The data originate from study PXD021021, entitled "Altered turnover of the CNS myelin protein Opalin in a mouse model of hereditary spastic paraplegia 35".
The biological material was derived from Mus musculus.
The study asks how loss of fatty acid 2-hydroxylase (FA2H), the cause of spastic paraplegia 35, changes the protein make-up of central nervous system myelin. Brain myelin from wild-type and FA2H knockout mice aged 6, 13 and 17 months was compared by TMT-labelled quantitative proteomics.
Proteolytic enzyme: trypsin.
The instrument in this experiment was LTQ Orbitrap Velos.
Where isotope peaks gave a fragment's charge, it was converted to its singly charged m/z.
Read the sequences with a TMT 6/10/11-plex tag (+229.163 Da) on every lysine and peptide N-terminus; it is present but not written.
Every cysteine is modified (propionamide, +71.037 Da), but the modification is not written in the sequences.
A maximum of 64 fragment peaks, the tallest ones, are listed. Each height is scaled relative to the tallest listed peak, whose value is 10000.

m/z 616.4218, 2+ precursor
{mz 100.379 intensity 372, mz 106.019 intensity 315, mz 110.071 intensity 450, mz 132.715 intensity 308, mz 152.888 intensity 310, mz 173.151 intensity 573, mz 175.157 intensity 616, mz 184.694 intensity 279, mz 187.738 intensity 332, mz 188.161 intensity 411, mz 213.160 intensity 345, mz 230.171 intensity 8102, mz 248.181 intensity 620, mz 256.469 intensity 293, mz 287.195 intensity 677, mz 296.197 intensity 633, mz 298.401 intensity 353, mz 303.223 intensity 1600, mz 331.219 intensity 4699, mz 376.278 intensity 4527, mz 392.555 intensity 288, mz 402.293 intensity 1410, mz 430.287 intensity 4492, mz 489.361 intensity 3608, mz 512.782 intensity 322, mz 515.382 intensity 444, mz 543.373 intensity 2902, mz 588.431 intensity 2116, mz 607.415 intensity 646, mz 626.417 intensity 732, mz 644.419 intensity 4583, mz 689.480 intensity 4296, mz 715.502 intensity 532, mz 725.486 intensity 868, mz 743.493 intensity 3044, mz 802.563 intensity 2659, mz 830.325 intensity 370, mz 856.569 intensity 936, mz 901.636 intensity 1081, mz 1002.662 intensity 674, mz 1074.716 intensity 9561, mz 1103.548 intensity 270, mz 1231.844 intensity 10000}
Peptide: TVLTVIK (prob. 99%)
PTMs: only the fixed ones; Formula: C52[13C]8H108N10[15N]2O14; Calculated monoisotopic mass: 1230.8317 Da; Mass error: -2.2 ppm; Share of listed intensity explained: 77%; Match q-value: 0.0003; From protein: Interleukin-1 receptor accessory protein (Il1rap, Q61730); Location: 519-525; Neutral mass: 1230.829 Da
Assignments: 376.278 -> y1, 489.361 -> y2, 588.431 -> y3, 689.480 -> y4, 802.563 -> y5, 901.636 -> y6, 331.219 -> b1, 430.287 -> b2, 543.373 -> b3, 644.419 -> b4, 743.493 -> b5, 856.569 -> b6, 626.417 -> b4-H2O, 725.486 -> b5-H2O, 303.223 -> a1, 402.293 -> a2, 515.382 -> a3, 607.415 -> parent-H2O 2+, 1231.844 -> parent, 213.160 -> VL internal, 230.171 -> tag ion